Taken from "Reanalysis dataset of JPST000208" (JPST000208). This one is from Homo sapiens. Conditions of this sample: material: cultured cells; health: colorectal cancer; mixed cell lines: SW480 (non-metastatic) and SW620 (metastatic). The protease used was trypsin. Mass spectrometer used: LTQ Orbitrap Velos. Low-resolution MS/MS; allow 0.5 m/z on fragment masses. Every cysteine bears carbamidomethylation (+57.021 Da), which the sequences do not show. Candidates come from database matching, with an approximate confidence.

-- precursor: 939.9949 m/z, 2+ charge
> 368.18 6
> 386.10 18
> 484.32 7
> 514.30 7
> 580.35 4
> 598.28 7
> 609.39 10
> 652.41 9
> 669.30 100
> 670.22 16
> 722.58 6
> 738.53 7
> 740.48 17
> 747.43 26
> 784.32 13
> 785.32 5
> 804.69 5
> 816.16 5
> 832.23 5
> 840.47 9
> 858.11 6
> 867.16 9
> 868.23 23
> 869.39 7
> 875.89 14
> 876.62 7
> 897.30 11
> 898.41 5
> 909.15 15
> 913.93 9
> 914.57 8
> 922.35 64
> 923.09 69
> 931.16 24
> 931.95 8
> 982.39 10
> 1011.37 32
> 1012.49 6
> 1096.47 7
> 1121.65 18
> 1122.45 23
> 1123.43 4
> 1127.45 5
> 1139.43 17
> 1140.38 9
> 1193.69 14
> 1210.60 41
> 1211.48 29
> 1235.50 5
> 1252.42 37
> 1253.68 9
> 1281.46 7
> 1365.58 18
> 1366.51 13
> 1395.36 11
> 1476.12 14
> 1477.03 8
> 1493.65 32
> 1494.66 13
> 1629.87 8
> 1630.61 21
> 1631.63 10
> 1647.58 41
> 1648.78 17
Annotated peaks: y4 484.32, y5 598.28, y6 669.30, y7 784.32, y8 897.30, y9 1011.37, y10 1139.43, y11 1252.42, y12 1365.58, y13 1493.65, y13^2+ 747.43, y14^2+ 804.69, y16^2+ 875.89, b4 386.10, b5 514.30, b7 740.48, b9 982.39, b11 1210.60, b15 1647.58, y10-NH3 1122.45, y11-NH3 1235.50, b4-H2O 368.18, b6-H2O 609.39, y15^2+ or a8 840.47, precursor-H2O^2+ 931.16, y6 M+1 670.22, y7 M+1 785.32, y8 M+1 898.41, y9 M+1 1012.49, y10-NH3 M+1 1123.43, y10 M+1 1140.38, b11 M+1 1211.48, y12 M+1 1366.51, y13 M+1 1494.66
Best candidate: KAADKLIQNLDANHDGR
Match confidence: high, 99%
Elemental formula: C78H131N27O27 | Error: +2.4 ppm | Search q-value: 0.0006 | Taxon: Homo sapiens | Measured neutral mass: 1877.975 Da | Order not fixed by the main ion series: H14-D15, G16-R17